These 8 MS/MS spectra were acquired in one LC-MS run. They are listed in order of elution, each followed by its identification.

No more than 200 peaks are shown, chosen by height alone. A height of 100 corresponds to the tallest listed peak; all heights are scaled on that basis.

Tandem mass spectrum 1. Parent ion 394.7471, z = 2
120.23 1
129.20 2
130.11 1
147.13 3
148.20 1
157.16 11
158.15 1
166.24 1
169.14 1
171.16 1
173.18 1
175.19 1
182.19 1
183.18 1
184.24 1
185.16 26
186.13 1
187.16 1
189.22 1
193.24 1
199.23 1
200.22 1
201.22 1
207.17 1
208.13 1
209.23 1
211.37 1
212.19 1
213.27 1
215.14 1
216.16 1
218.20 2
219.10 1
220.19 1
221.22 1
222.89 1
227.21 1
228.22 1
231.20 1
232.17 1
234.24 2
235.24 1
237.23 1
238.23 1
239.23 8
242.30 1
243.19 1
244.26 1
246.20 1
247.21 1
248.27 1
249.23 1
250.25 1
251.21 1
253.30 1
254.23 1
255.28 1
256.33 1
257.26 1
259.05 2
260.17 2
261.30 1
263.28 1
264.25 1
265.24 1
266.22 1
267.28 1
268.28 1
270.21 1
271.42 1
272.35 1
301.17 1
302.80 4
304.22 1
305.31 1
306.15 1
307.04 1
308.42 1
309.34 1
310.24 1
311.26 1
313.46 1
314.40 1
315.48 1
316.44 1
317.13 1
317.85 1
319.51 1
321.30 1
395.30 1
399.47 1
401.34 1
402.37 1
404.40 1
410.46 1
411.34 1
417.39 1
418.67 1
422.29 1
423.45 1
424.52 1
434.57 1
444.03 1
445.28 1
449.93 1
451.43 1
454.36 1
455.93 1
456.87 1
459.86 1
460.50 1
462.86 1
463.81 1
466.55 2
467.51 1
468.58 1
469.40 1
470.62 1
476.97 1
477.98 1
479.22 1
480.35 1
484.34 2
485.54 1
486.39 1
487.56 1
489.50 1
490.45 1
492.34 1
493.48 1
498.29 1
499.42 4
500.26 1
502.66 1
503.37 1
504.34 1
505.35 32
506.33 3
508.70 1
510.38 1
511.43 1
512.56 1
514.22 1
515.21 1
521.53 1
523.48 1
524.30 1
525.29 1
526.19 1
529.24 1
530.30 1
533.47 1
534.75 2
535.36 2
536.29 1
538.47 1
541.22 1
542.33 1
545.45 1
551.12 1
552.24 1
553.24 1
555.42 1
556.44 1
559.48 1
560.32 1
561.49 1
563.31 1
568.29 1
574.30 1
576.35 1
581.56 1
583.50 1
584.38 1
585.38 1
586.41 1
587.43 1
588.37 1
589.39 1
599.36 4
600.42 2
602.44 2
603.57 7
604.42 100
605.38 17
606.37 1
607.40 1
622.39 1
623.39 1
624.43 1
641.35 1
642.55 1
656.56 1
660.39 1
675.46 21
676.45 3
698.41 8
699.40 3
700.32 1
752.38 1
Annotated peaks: [(147.13, "y1 +K"), (505.35, "y5"), (604.42, "y6 +V"), (302.80, "y6^2+"), (675.46, "y7 +A"), (185.16, "b2 +IA"), (157.16, "a2"), (506.33, "y5 13C"), (605.38, "y6 13C"), (676.45, "y7 13C")]
Top candidate: IAVITGSK
ID confidence: 0.99
Alternative assignments: -
Mods: none
Explained intensity: 58%

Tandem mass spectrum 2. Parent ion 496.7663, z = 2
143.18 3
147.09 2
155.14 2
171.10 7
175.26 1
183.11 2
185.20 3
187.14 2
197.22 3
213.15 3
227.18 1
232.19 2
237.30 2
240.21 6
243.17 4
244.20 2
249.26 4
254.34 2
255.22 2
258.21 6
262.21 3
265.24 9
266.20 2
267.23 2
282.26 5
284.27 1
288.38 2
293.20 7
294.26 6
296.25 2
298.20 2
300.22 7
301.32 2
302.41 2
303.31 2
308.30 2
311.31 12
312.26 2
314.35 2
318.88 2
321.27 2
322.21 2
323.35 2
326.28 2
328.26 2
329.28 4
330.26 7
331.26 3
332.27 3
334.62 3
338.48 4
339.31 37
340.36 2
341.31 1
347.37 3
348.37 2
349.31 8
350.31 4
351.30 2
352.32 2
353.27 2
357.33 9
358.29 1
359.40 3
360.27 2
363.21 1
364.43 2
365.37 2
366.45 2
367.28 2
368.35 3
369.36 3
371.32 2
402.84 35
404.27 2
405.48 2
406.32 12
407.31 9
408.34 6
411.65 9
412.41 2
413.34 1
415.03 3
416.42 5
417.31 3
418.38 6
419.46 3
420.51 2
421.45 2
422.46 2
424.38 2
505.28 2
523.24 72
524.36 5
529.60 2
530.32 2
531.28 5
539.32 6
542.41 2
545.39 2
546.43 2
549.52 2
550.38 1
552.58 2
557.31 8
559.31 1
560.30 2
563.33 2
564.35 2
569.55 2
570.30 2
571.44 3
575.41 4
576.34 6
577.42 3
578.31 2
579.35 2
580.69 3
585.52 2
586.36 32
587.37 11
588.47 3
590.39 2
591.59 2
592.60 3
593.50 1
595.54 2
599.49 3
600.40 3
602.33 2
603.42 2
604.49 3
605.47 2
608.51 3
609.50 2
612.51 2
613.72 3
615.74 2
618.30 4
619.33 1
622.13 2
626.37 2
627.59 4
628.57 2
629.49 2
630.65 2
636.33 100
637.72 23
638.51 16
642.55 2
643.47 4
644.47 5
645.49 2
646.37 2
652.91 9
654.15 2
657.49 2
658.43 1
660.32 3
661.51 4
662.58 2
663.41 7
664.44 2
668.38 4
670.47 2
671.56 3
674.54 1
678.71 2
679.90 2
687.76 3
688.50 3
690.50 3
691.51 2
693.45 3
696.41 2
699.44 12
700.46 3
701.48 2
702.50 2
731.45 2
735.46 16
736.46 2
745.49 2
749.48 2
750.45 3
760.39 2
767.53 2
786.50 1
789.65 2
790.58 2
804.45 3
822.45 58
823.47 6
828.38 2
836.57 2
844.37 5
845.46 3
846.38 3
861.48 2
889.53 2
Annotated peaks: [(262.21, "y2 +DK"), (523.24, "y5 +SSS"), (636.33, "y6 +L"), (735.46, "y7 +V"), (822.45, "y8 +S"), (411.65, "y8^2+"), (171.10, "b2 +GL"), (258.21, "b3 +S"), (357.33, "b4 +V"), (557.31, "b6 +LS"), (644.47, "b7 +S"), (731.45, "b8 +S"), (846.38, "b9 +D"), (505.28, "y5-18"), (618.30, "y6-18"), (804.45, "y8-18"), (402.84, "y8-18^2+"), (339.31, "b4-18"), (539.32, "b6-18"), (626.37, "b7-18"), (143.18, "a2"), (329.28, "a4"), (358.29, "b4 13C"), (524.36, "y5 13C"), (645.49, "b7 13C"), (736.46, "y7 13C"), (823.47, "y8 13C")]
Top candidate: GLSVLSSSDK
ID confidence: 0.99
Alternative assignments: -
Mods: none
Explained intensity: 42%

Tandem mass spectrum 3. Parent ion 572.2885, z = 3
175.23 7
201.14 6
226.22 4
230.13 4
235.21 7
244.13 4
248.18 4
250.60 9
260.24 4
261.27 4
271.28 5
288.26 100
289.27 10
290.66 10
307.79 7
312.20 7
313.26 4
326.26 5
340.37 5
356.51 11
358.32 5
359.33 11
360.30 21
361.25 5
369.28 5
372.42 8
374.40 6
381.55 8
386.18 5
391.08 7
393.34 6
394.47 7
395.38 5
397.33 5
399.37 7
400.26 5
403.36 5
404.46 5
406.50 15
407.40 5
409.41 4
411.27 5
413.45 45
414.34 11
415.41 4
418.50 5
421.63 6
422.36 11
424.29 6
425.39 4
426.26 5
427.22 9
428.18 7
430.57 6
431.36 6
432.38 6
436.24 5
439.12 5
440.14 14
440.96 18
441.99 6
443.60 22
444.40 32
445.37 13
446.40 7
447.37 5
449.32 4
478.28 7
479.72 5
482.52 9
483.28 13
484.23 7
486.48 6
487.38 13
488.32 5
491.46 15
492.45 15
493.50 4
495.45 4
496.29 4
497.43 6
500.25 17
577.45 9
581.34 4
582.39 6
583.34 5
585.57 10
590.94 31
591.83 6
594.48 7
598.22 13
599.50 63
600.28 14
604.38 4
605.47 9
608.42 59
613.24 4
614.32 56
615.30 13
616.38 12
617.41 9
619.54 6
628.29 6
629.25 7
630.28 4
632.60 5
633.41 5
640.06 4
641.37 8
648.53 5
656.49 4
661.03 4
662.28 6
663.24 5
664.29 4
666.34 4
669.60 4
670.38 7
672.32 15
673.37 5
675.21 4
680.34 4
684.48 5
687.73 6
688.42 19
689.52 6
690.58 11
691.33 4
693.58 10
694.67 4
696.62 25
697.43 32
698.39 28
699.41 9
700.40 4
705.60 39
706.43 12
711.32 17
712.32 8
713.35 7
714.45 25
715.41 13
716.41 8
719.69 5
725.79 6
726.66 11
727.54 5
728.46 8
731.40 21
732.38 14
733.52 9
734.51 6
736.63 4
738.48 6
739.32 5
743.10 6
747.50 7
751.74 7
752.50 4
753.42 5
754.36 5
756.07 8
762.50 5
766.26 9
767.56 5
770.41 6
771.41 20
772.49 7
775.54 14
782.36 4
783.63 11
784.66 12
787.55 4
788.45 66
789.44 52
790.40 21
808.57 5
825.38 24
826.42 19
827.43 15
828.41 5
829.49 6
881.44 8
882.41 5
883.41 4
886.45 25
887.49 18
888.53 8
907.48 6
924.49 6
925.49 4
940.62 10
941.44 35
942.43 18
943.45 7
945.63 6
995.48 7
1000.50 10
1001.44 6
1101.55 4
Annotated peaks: [(288.26, "y2 +LR"), (500.25, "y4 +PD"), (614.32, "y5 +N"), (829.49, "y7 +NT"), (784.66, "y14^2+"), (672.32, "b6"), (771.41, "b7 +V"), (886.45, "b8 +D"), (1000.50, "b9 +N"), (1101.55, "b10 +T"), (608.42, "b11^2+ +N"), (714.45, "b13^2+ +PD"), (483.28, "y4-17"), (599.50, "b11-18^2+"), (697.43, "y12-18^2+ or y6-18"), (615.30, "y5 13C"), (673.37, "b6 13C"), (772.49, "b7 13C"), (887.49, "b8 13C"), (1001.44, "b9 13C")]
Top candidate: FGVRPDVDNTNPDLR
ID confidence: 0.99
Alternative assignments: -
Mods: none
Explained intensity: 24%

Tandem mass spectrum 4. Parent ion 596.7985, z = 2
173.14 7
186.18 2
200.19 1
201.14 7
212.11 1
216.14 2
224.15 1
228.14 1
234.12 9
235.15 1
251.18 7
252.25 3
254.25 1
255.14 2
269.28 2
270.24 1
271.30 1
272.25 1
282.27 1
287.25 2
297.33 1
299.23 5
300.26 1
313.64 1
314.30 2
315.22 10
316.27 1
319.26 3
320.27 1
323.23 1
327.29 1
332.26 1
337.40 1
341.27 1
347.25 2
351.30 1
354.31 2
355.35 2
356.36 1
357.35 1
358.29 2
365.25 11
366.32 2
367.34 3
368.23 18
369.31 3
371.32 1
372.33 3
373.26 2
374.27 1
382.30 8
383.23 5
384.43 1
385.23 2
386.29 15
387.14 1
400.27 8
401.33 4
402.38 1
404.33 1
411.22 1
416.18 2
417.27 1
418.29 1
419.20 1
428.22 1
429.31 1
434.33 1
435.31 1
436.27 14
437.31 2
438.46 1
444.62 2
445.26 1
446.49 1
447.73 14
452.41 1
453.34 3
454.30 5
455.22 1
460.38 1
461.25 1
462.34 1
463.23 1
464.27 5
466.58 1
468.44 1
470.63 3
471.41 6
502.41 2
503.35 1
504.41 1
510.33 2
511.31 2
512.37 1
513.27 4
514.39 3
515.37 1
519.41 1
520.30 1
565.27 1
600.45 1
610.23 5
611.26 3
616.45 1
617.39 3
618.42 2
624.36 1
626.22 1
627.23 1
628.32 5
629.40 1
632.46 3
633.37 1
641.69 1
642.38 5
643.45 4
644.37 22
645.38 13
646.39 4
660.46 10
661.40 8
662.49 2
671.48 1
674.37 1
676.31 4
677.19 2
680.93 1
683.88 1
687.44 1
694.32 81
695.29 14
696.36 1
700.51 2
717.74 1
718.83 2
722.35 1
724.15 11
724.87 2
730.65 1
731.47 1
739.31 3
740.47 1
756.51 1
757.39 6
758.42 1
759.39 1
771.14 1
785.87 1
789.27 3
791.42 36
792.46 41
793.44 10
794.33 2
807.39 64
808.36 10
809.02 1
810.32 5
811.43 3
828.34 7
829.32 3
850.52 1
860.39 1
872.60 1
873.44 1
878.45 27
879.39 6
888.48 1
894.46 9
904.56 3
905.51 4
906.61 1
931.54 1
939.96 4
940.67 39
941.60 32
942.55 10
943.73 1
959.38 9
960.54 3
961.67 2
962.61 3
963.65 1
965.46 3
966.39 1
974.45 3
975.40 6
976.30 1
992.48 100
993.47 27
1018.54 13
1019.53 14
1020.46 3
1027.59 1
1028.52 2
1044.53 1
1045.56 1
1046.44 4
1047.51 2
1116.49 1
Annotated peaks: [(234.12, "y2 +SK"), (365.25, "y3 +M"), (436.27, "y4 +A"), (694.32, "y6 +EE"), (807.39, "y7 +L"), (878.45, "y8 +A"), (992.48, "y9 +N"), (201.14, "b2 +SI"), (315.22, "b3 +N"), (386.29, "b4 +A"), (628.32, "b6 +LE"), (757.39, "b7 +E"), (959.38, "b9 +AM"), (1046.44, "b10 +S"), (216.14, "y2-18"), (347.25, "y3-18"), (676.31, "y6-18"), (974.45, "y9-18"), (368.23, "b4-18"), (739.31, "b7-18"), (173.14, "a2"), (358.29, "a4"), (1018.54, "a10"), (366.32, "y3 13C"), (387.14, "b4 13C"), (437.31, "y4 13C"), (629.40, "b6 13C"), (677.19, "y6-18 13C"), (695.29, "y6 13C"), (740.47, "b7-18 13C"), (758.42, "b7 13C"), (808.36, "y7 13C"), (879.39, "y8 13C"), (960.54, "b9 13C"), (993.47, "y9 13C"), (1047.51, "b10 13C")]
Top candidate: SINALEEAMSK
ID confidence: 0.99
Alternative assignments: -
Mods: none
Explained intensity: 47%

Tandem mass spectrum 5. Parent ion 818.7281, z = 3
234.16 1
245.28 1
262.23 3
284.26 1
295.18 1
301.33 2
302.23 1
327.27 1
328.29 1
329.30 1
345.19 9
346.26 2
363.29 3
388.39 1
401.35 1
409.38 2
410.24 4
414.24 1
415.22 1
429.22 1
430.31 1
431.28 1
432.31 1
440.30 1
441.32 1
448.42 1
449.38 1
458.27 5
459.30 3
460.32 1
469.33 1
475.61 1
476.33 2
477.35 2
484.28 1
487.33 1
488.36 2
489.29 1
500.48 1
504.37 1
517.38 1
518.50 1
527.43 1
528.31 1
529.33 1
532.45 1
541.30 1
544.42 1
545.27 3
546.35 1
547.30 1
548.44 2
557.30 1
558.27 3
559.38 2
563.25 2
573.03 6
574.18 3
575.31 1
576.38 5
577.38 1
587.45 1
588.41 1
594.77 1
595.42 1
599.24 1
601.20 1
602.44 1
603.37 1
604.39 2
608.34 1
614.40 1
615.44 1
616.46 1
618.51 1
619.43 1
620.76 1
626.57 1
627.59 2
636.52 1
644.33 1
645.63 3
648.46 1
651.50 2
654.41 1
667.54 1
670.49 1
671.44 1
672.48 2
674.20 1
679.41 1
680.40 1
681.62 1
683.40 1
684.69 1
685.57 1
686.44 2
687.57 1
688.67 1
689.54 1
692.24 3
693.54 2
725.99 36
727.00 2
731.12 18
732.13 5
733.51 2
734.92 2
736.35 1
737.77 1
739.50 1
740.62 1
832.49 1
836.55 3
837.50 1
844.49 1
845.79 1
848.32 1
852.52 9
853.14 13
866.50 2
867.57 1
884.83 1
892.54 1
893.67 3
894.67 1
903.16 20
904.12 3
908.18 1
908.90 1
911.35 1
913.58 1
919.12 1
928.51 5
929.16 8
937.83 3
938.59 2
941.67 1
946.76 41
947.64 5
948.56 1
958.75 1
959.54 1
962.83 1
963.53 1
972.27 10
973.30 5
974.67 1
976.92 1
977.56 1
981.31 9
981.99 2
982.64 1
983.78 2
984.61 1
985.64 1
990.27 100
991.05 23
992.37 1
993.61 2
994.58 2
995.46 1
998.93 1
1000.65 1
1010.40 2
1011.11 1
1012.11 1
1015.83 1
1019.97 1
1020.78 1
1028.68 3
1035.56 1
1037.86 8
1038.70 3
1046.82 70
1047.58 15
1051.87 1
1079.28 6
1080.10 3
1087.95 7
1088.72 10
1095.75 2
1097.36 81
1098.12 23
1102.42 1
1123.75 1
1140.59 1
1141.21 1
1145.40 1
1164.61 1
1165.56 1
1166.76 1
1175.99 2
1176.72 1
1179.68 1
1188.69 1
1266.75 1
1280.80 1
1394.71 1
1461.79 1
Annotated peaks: [(651.50, "y5"), (836.55, "y7 +NA"), (645.63, "y11^2+"), (731.12, "y13^2+ +GN"), (852.52, "y16^2+ +DGA"), (903.16, "y17^2+ +T"), (946.76, "y18^2+ +S"), (990.27, "y19^2+ +S"), (1046.82, "y20^2+ +L"), (1097.36, "y21^2+ +T"), (262.23, "b2 +NF"), (363.29, "b3 +T"), (563.25, "b5 +LS"), (994.58, "b10"), (693.54, "y12-18^2+"), (725.99, "y21-18^3+"), (345.19, "b3-18"), (458.27, "b4-18"), (545.27, "b5-18"), (981.31, "y19-18^2+ or y19-17^2+"), (1037.86, "y20-18^2+ or y20-17^2+"), (546.35, "b5-18 13C"), (837.50, "y7 13C"), (995.46, "b10 13C")]
Top candidate: NFTLSSTDGAGNTTNHNAYSLIR
ID confidence: 0.99
Alternative assignments: -
Mods: none
Explained intensity: 56%

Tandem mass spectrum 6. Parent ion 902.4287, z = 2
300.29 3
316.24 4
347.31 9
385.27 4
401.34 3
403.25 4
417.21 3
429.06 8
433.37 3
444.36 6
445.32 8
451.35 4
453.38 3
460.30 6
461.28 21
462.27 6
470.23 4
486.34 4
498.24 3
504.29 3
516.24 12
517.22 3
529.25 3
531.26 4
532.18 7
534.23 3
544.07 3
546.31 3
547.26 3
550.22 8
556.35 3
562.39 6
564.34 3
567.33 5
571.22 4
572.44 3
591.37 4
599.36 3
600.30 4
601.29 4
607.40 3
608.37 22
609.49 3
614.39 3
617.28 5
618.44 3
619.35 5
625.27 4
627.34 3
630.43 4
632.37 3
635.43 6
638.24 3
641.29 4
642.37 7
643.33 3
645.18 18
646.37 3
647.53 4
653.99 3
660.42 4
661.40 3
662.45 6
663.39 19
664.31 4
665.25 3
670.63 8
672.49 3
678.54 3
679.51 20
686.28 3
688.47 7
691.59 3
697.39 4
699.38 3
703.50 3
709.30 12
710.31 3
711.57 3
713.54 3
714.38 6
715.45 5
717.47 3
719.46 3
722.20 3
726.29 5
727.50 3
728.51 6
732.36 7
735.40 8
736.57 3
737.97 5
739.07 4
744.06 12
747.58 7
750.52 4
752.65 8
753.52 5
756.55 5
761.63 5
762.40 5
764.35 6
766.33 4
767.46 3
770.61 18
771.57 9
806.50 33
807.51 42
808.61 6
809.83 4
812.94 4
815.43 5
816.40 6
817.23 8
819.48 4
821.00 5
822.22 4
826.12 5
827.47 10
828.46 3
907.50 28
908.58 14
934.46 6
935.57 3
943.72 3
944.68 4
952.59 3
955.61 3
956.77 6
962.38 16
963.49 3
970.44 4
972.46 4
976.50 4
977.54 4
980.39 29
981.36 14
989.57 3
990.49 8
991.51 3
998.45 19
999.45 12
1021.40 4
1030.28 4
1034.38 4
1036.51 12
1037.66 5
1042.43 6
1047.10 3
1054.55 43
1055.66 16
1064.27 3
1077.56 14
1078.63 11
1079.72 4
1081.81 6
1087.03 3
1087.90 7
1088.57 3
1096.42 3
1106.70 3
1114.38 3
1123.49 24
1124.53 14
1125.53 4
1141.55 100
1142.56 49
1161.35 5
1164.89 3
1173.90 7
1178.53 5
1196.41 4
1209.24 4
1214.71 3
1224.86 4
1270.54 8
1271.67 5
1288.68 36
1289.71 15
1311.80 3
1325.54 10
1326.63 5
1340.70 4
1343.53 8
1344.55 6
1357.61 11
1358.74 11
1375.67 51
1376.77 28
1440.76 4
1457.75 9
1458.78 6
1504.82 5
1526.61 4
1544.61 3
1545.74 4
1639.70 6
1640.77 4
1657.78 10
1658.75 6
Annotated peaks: [(347.31, "y3 +SLK"), (461.28, "y4 +N"), (608.37, "y5 +F"), (709.30, "y6 +T"), (806.50, "y7 +P"), (907.50, "y8 +T"), (1054.55, "y9 +M(+15.99)"), (1141.55, "y10 +S"), (1288.68, "y11 +F"), (1375.67, "y12 +S"), (1504.82, "y13 +E"), (516.24, "b5"), (663.39, "b6 +F"), (998.45, "b9 +SM(+15.99)T"), (1343.53, "b12 +PTF"), (1457.75, "b13 +N"), (1544.61, "b14 +S"), (1657.78, "b15 +L"), (591.37, "y5-17"), (1036.51, "y9-18"), (1123.49, "y10-18"), (1270.54, "y11-18"), (1357.61, "y12-18"), (679.51, "y12-18^2+"), (744.06, "y13-18^2+"), (498.24, "b5-18"), (732.36, "b7-18"), (980.39, "b9-18"), (1077.56, "b10-18"), (1178.53, "b11-18"), (1325.54, "b12-18"), (645.18, "y11^2+ or b6-18"), (462.27, "y4 13C"), (517.22, "b5 13C"), (609.49, "y5 13C"), (664.31, "b6 13C"), (710.31, "y6 13C"), (908.58, "y8 13C"), (981.36, "b9-18 13C"), (999.45, "b9 13C"), (1037.66, "y9-18 13C"), (1055.66, "y9 13C"), (1078.63, "b10-18 13C"), (1142.56, "y10 13C"), (1289.71, "y11 13C"), (1326.63, "b12-18 13C"), (1344.55, "b12 13C"), (1358.74, "y12-18 13C"), (1376.77, "y12 13C"), (1458.78, "b13 13C"), (1545.74, "b14 13C"), (1658.75, "b15 13C")]
Top candidate: IDAESFSM(+15.99)TPTFNSLK
ID confidence: 0.99
Alternative assignments: -
Mods: oxidation on M8
Explained intensity: 54%

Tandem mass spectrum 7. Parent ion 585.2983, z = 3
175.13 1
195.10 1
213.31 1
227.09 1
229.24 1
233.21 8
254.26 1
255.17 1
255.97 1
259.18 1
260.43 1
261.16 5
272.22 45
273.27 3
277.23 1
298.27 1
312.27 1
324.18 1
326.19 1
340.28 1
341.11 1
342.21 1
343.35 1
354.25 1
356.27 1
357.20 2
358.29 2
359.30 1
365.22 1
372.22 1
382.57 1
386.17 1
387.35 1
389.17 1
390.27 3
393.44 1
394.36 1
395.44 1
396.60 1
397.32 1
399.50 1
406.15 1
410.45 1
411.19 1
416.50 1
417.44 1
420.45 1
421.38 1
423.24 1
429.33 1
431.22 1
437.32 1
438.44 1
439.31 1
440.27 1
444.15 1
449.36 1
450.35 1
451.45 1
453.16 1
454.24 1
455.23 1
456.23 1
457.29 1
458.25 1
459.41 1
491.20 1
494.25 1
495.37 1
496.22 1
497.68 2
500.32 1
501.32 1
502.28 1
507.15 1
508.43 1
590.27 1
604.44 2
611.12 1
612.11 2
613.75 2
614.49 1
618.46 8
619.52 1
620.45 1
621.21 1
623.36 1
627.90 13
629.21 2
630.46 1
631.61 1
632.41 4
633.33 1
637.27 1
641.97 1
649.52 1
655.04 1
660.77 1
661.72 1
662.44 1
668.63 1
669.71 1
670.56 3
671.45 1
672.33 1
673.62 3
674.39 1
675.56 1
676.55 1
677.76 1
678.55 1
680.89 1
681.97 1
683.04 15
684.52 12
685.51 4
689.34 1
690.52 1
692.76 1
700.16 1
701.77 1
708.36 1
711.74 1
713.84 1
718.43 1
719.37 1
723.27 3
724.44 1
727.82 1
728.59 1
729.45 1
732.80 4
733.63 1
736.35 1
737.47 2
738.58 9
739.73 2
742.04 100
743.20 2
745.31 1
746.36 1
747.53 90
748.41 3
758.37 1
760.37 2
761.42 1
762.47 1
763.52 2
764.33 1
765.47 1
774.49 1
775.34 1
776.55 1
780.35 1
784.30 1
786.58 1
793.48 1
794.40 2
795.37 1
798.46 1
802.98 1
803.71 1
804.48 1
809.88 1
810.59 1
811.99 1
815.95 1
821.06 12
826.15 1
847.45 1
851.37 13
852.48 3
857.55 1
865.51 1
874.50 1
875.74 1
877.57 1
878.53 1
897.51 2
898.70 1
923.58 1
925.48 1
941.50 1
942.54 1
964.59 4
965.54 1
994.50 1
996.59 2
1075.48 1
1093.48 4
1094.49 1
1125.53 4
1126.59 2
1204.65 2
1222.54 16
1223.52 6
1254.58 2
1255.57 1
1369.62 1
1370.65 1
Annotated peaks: [(272.22, "y2 +PR"), (618.46, "y11^2+"), (683.04, "y12^2+ +E"), (747.53, "y13^2+ +E"), (821.06, "y14^2+ +F"), (261.16, "b2 +LF"), (390.27, "b3 +E"), (632.41, "b5 +EL"), (1125.53, "b10"), (627.90, "b11^2+ +E"), (684.52, "b12^2+ +L"), (742.04, "b13^2+ +D"), (738.58, "y13-18^2+"), (732.80, "b13-18^2+"), (233.21, "a2"), (633.33, "b5 13C"), (1126.59, "b10 13C")]
Top candidate: LFEELGAHVEELDPR
ID confidence: 0.99
Alternative assignments: -
Mods: none
Explained intensity: 60%

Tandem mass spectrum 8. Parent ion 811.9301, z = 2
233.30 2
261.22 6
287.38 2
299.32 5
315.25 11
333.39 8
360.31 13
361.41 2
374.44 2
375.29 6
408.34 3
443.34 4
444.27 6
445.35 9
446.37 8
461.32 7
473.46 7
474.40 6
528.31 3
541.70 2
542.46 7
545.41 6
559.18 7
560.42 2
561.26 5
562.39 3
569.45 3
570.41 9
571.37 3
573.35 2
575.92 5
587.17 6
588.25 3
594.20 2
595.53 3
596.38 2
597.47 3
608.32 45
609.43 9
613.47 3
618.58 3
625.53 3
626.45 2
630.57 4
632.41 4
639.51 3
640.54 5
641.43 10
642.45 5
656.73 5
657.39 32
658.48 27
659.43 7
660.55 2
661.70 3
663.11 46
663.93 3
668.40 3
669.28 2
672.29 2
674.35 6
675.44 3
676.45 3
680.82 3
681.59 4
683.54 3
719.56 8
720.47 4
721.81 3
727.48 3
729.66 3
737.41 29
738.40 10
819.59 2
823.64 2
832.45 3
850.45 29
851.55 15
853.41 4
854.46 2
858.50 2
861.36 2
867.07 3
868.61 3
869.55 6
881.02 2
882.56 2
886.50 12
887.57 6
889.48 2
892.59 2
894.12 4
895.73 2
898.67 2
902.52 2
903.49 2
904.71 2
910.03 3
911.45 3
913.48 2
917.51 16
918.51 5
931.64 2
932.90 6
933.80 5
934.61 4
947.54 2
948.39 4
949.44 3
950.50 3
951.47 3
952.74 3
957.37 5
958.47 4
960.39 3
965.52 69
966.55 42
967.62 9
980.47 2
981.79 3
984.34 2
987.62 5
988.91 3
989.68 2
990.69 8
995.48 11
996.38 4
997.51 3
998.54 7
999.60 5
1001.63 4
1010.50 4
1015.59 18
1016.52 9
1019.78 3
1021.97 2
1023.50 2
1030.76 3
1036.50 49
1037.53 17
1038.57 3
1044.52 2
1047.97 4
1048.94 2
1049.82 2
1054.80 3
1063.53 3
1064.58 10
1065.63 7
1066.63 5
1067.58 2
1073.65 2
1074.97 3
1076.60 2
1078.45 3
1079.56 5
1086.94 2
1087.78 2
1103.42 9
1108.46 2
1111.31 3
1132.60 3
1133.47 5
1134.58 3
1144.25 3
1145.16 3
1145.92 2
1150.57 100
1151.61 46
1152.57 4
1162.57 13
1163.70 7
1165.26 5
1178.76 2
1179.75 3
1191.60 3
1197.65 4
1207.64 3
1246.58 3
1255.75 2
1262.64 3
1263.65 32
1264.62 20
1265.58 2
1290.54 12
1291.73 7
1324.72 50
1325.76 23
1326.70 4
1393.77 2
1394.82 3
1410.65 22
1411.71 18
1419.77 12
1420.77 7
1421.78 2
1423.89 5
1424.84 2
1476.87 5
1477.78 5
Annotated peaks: [(461.32, "y4"), (608.32, "y5 +F"), (737.41, "y6 +E"), (850.45, "y7 +L"), (965.52, "y8 +D"), (1036.50, "y9 +A"), (1150.57, "y10 +N"), (1263.65, "y11 +I"), (1410.65, "y12 +F"), (360.31, "b3 +VLF"), (886.50, "b8"), (1015.59, "b9 +E"), (1162.57, "b10 +F"), (1419.77, "b12 +QE"), (315.25, "y3-18"), (444.27, "y4-17"), (832.45, "y7-18"), (1132.60, "y10-18"), (569.45, "b5-18"), (570.41, "b5-17"), (641.43, "b6-17"), (869.55, "b8-17"), (998.54, "b9-17"), (445.35, "a4"), (361.41, "b3 13C"), (571.37, "b5-17 13C"), (609.43, "y5 13C"), (642.45, "b6-17 13C"), (738.40, "y6 13C"), (851.55, "y7 13C"), (887.57, "b8 13C"), (966.55, "y8 13C"), (999.60, "b9-17 13C"), (1016.52, "b9 13C"), (1037.53, "y9 13C"), (1151.61, "y10 13C"), (1163.70, "b10 13C"), (1264.62, "y11 13C"), (1411.71, "y12 13C"), (1420.77, "b12 13C")]
Top candidate: VLFINADLEFQEGK
ID confidence: 0.99
Alternative assignments: -
Mods: none
Explained intensity: 49%

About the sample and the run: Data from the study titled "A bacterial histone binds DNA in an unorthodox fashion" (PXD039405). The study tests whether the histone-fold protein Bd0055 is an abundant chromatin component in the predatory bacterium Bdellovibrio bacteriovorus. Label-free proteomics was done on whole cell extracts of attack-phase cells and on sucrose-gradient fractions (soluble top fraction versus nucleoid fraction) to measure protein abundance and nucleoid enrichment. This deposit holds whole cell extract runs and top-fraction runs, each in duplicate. Whole cell extracts or sucrose-gradient fractions digested with LysC/trypsin (iST PreOmics kit); nano-LC C18 with DMSO/formic acid gradients; data-dependent positive mode on Q Exactive (HCD) or LTQ Orbitrap Velos (CID); MaxQuant label-free quantification. Proteins were subjected to digestion with trypsin. These are CID spectra. Fragment masses are of low resolution, good to about 0.5 m/z.